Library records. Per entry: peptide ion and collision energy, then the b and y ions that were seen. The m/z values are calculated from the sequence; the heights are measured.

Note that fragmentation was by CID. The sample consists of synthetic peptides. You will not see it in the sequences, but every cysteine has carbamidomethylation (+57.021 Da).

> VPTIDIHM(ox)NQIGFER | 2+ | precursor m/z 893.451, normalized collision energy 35
298.176 / 4 [b3]
304.162 / 6 [y2]
411.260 / 6 [b4]
432.222 / 1 [y7²⁺]
451.230 / 10 [y3]
462.236 / 1 [b8²⁺]
505.740 / 1 [y8²⁺]
508.251 / 77 [y4]
519.258 / 1 [b9²⁺]
526.287 / 46 [b5]
574.269 / 18 [y9²⁺]
583.287 / 1 [b10²⁺]
621.336 / 50 [y5]
630.811 / 32 [y10²⁺]
639.371 / 21 [b6]
668.340 / 1 [b12²⁺]
688.325 / 11 [y11²⁺]
741.874 / 2 [b13²⁺]
744.867 / 41 [y12²⁺]
749.394 / 26 [y6]
776.430 / 34 [b7]
795.391 / 53 [y13²⁺]
806.395 / 3 [b14²⁺]
843.917 / 90 [y14²⁺]
863.437 / 77 [y7]
923.466 / 14 [b8]
1010.472 / 61 [y8]
1037.508 / 7 [b9]
1147.531 / 100 [y9]
1165.567 / 16 [b10]
1260.615 / 57 [y10]
1278.651 / 25 [b11]
1335.673 / 6 [b12]
1375.642 / 42 [y11]
1482.741 / 6 [b13]
1488.726 / 6 [y12]
1589.774 / 9 [y13]
1611.784 / 10 [b14]
1686.827 / 1 [y14]

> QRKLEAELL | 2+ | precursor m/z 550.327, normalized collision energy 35
245.186 / 20 [y2]
263.677 / 1 [b4²⁺]
285.167 / 7 [b2]
328.198 / 1 [b5²⁺]
363.716 / 3 [b6²⁺]
374.229 / 2 [y3]
413.262 / 5 [b3]
428.238 / 20 [b7²⁺]
445.266 / 4 [y4]
484.780 / 100 [b8²⁺]
486.298 / 3 [y8²⁺]
526.346 / 11 [b4]
574.308 / 1 [y5]
655.389 / 20 [b5]
687.392 / 1 [y6]
726.426 / 14 [b6]
815.487 / 5 [y7]
855.468 / 27 [b7]
968.552 / 3 [b8]
971.588 / 1 [y8]

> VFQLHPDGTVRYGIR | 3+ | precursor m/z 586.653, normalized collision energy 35
173.116 / 2 [y3²⁺]
175.119 / 3 [y1]
247.144 / 10 [b2]
288.203 / 2 [y2]
313.176 / 4 [b5²⁺]
345.224 / 4 [y3]
361.703 / 3 [b6²⁺]
375.203 / 22 [b3]
382.232 / 4 [y6²⁺]
419.216 / 2 [b7²⁺]
461.267 / 47 [y8²⁺]
488.287 / 13 [b4]
508.288 / 12 [y4]
518.780 / 7 [y9²⁺]
547.785 / 3 [b10²⁺]
567.307 / 100 [y10²⁺]
625.346 / 34 [b5]
635.836 / 79 [y11²⁺]
664.389 / 1 [y5]
692.378 / 69 [y12²⁺]
722.398 / 4 [b6]
756.408 / 65 [y13²⁺]
763.457 / 2 [y6]
792.420 / 7 [b14²⁺]
829.942 / 6 [y14²⁺]
837.425 / 13 [b7]
864.505 / 1 [y7]
894.447 / 2 [b8]
921.526 / 11 [y8]
995.495 / 1 [b9]
1133.606 / 1 [y10]

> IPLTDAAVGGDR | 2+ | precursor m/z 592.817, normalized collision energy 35
175.119 / 2 [y1]
211.144 / 7 [b2]
290.146 / 1 [y2]
323.169 / 1 [y7²⁺]
324.228 / 3 [b3]
347.167 / 2 [y3]
380.683 / 1 [y8²⁺]
404.189 / 17 [y4]
425.276 / 4 [b4]
431.207 / 1 [y9²⁺]
487.749 / 1 [y10²⁺]
503.257 / 10 [y5]
536.275 / 100 [y11²⁺]
540.303 / 8 [b5]
574.294 / 13 [y6]
611.340 / 2 [b6]
645.331 / 14 [y7]
682.377 / 3 [b7]
760.358 / 18 [y8]
781.445 / 5 [b8]
838.467 / 1 [b9]
861.406 / 30 [y9]
895.488 / 1 [b10]
974.490 / 21 [y10]
1010.515 / 3 [b11]
1071.543 / 6 [y11]

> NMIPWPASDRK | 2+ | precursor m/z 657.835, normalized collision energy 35
246.091 / 10 [b2]
303.214 / 3 [y2]
337.185 / 1 [y6²⁺]
359.175 / 31 [b3]
418.241 / 1 [y3]
430.225 / 2 [y7²⁺]
456.228 / 2 [b4]
478.751 / 13 [y8²⁺]
505.273 / 1 [y4]
535.293 / 13 [y9²⁺]
576.310 / 2 [y5]
600.813 / 11 [y10²⁺]
642.307 / 4 [b5]
673.363 / 13 [y6]
739.360 / 1 [b6]
810.397 / 1 [b7]
859.442 / 2 [y7]
897.429 / 1 [b8]
956.495 / 100 [y8]
1012.456 / 1 [b9]
1069.579 / 3 [y9]
1168.557 / 3 [b10]

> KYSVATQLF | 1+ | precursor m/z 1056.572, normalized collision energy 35
379.198 / 1 [b3]
407.229 / 1 [y3]
478.266 / 6 [b4]
508.277 / 1 [y4]
549.303 / 11 [b5]
579.314 / 1 [y5]
650.351 / 12 [b6]
678.382 / 2 [y6]
765.414 / 2 [y7]
778.409 / 30 [b7]
891.493 / 100 [b8]
928.477 / 3 [y8]

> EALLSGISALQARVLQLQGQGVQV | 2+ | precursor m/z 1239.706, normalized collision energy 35
345.213 / 1 [y3]
402.235 / 1 [y4]
427.255 / 3 [b4]
514.287 / 2 [b5]
530.293 / 4 [y5]
571.309 / 10 [b6]
587.315 / 28 [y6]
662.888 / 1 [y12²⁺]
684.393 / 10 [b7]
698.407 / 7 [y13²⁺]
705.409 / 2 [b14²⁺]
715.373 / 33 [y7]
761.951 / 2 [b15²⁺]
762.436 / 2 [y14²⁺]
771.425 / 3 [b8]
818.978 / 2 [y15²⁺]
825.981 / 5 [b16²⁺]
828.457 / 37 [y8]
842.462 / 8 [b9]
854.497 / 3 [y16²⁺]
882.523 / 7 [b17²⁺]
898.013 / 3 [y17²⁺]
946.552 / 12 [b18²⁺]
954.555 / 5 [y18²⁺]
955.546 / 10 [b10]
956.516 / 39 [y9]
975.063 / 4 [b19²⁺]
983.066 / 6 [y19²⁺]
1039.092 / 15 [b20²⁺]
1069.600 / 17 [y10]
1083.124 / 7 [y21²⁺]
1083.604 / 15 [b11]
1139.666 / 4 [y22²⁺]
1154.642 / 13 [b12]
1168.668 / 11 [y11]
1175.184 / 5 [y23²⁺]
1181.166 / 26 [b23²⁺]
1310.743 / 24 [b13]
1324.770 / 28 [y12]
1395.807 / 31 [y13]
1409.811 / 36 [b14]
1522.895 / 100 [b15]
1523.865 / 83 [y14]
1636.949 / 14 [y15]
1650.954 / 72 [b16]
1707.986 / 11 [y16]
1764.038 / 76 [b17]
1795.018 / 22 [y17]
1892.096 / 68 [b18]
1908.103 / 6 [y18]
1949.118 / 8 [b19]
1965.124 / 4 [y19]

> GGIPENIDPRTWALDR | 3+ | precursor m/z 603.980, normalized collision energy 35
175.119 / 1 [y1]
202.119 / 1 [y3²⁺]
228.134 / 3 [b3]
290.146 / 1 [y2]
325.187 / 1 [b4]
330.677 / 1 [y5²⁺]
381.201 / 1 [y6²⁺]
403.230 / 1 [y3]
454.230 / 1 [b5]
459.251 / 1 [y7²⁺]
474.267 / 1 [y4]
507.778 / 59 [y8²⁺]
525.272 / 1 [b10²⁺]
565.291 / 3 [y9²⁺]
568.273 / 2 [b6]
575.796 / 2 [b11²⁺]
621.833 / 1 [y10²⁺]
660.346 / 1 [y5]
668.836 / 1 [b12²⁺]
678.855 / 2 [y11²⁺]
681.357 / 2 [b7]
704.354 / 1 [b13²⁺]
760.896 / 1 [b14²⁺]
761.394 / 1 [y6]
791.902 / 100 [y13²⁺]
796.384 / 14 [b8]
848.444 / 3 [y14²⁺]
876.955 / 1 [y15²⁺]
893.436 / 1 [b9]
917.495 / 1 [y7]
1014.548 / 1 [y8]
1242.659 / 1 [y10]
1356.702 / 1 [y11]